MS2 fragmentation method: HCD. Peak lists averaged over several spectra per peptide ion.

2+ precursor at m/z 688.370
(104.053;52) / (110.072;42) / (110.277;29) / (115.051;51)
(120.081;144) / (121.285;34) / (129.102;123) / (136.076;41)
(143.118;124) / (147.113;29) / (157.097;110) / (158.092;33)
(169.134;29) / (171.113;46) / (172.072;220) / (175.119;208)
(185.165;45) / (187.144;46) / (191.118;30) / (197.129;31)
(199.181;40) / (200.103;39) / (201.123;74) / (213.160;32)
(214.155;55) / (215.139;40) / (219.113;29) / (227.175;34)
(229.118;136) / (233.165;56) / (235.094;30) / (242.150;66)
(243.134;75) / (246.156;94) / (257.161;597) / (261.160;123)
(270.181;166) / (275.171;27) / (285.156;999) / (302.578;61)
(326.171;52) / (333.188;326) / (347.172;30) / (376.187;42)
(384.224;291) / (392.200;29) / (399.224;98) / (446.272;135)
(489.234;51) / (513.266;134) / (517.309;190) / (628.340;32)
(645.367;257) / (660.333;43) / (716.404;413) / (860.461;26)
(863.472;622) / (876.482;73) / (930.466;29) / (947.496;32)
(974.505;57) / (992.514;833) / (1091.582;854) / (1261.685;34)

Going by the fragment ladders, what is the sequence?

Precursor m/z 688.370 at 2+ works out to 1374.725 Da neutral mass.

y series | from C-terminus | start H2O + H+ (19.018):
y1 175.119: +156.101 = R
y2 246.156: +71.037 = A
y3 333.188: +87.032 = S
y4 446.272: +113.084 = L/I
y5 517.309: +71.037 = A
y6 645.367: +128.058 = Q
y7 716.404: +71.037 = A
y8 863.472: +147.068 = F
y9 992.514: +129.042 = E
y10 1091.582: +99.068 = V
y12 1261.685: +170.103 = perhaps A + V, or G + L/I (order unknown)
From the last y ion to the intact peptide (MH+): 114.05 = a gap consistent with N, or G + G

b ladder as read from the N-terminus, with a proton (1.007) as the base:
b(n) 115.051: +114.044 = a gap consistent with N, or G + G
b(n) 172.072: +57.021 = G
b(n) 285.156: +113.084 = L/I
b(n) 384.224: +99.068 = V
b(n) 513.266: +129.042 = E
b(n) 660.333: +147.067 = F
b(n) 930.466: +270.133 = perhaps N + R (order unknown)

What the steps support is (114.044 Da)GLVEFAQALSAR; they leave the rest open. L = Leu or Ile.

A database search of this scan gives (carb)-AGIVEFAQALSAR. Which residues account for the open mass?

- (carb)-A: calculated 114.043, observed 114.044
The whole peptide comes to 1374.726 Da, against 1374.725 measured.

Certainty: 0.99
Assignments: 285.156 [b3] | 1091.582 [y10] | 992.514 [y9] | 863.472 [y8] | 257.161 [a3] | 716.404 [y7] | 333.188 [y3] | 384.224 [b4] | 645.367 [y6] | 172.072 [b2] | 175.119 [y1] | 517.309 [y5] | 270.181 [int. GIV] | 120.081 [immonium F] | 229.118 [int. VE] | 446.272 [y4] | 513.266 [b5] | 143.118 [int. GI-CO] | 399.224 [int. GIVE] | 246.156 [y2] | 201.123 [int. LS] | 974.505 [y9-H2O] | 115.051 [b1] | 171.113 [int. GI] | 185.165 [int. IV-CO] | 660.333 [b6] | 376.187 [int. VEF] | 200.103 [int. AQ] | 1261.685 [y12] | 158.092 [y1-NH3] | 628.340 [y6-NH3] | 213.160 [int. IV] | 191.118 [int. FA-CO] | 347.172 [int. FAQ] | 930.466 [b9] | 219.113 [int. FA]